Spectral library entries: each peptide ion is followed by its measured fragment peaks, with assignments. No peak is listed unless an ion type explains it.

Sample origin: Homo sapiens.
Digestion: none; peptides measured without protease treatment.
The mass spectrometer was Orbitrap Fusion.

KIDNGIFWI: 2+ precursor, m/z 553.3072
> mass_to_charge 84.081; height 13.4; assignment immonium K-NH3
> mass_to_charge 86.097; height 50.5; assignment immonium L/I
> mass_to_charge 120.081; height 22.7; assignment immonium F
> mass_to_charge 132.103; height 32.5; assignment y1
> mass_to_charge 159.093; height 82.6; assignment immonium W
> mass_to_charge 287.100; height 4.9; assignment internal-DNG
> mass_to_charge 306.162; height 3.8; assignment internal-FW-CO
> mass_to_charge 318.184; height 29.7; assignment y2
> mass_to_charge 334.158; height 12.4; assignment internal-FW
> mass_to_charge 343.164; height 2.6; assignment internal-IDN
> mass_to_charge 400.185; height 6.1; assignment internal-IDNG
> mass_to_charge 454.233; height 2.5; assignment b4-NH3
> mass_to_charge 465.253; height 7.5; assignment y3
> mass_to_charge 479.251; height 3.0; assignment b8-NH3^2
> mass_to_charge 511.258; height 4.7; assignment b5-NH3
> mass_to_charge 528.281; height 2.6; assignment b5
> mass_to_charge 613.370; height 5.0; assignment a6
> mass_to_charge 623.358; height 4.1; assignment b6-H2O
> mass_to_charge 624.343; height 5.9; assignment b6-NH3
> mass_to_charge 641.368; height 33.0; assignment b6
> mass_to_charge 760.439; height 8.9; assignment a7
> mass_to_charge 770.422; height 3.5; assignment b7-H2O
> mass_to_charge 771.412; height 6.1; assignment b7-NH3
> mass_to_charge 788.436; height 98.9; assignment b7
> mass_to_charge 957.487; height 3.9; assignment b8-NH3
> mass_to_charge 974.518; height 100.0; assignment b8
> mass_to_charge 1105.617; height 53.9; assignment prec
Match probability: 0.99

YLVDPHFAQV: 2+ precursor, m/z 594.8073
> mass_to_charge 110.071; height 2.9; assignment immonium H
> mass_to_charge 120.080; height 5.5; assignment immonium F
> mass_to_charge 136.075; height 23.5; assignment immonium Y
> mass_to_charge 249.160; height 16.0; assignment a2
> mass_to_charge 277.154; height 9.9; assignment b2
> mass_to_charge 376.223; height 2.6; assignment b3
> mass_to_charge 513.278; height 4.1; assignment y9^2
> mass_to_charge 536.267; height 3.6; assignment b9^2
> mass_to_charge 581.282; height 2.0; assignment internal-PHFAQ
> mass_to_charge 601.305; height 2.9; assignment y5
> mass_to_charge 698.362; height 19.1; assignment y6
> mass_to_charge 813.390; height 7.2; assignment y7
> mass_to_charge 912.456; height 20.6; assignment y8
> mass_to_charge 943.464; height 2.4; assignment b8
> mass_to_charge 1188.605; height 100.0; assignment prec
Match probability: 0.99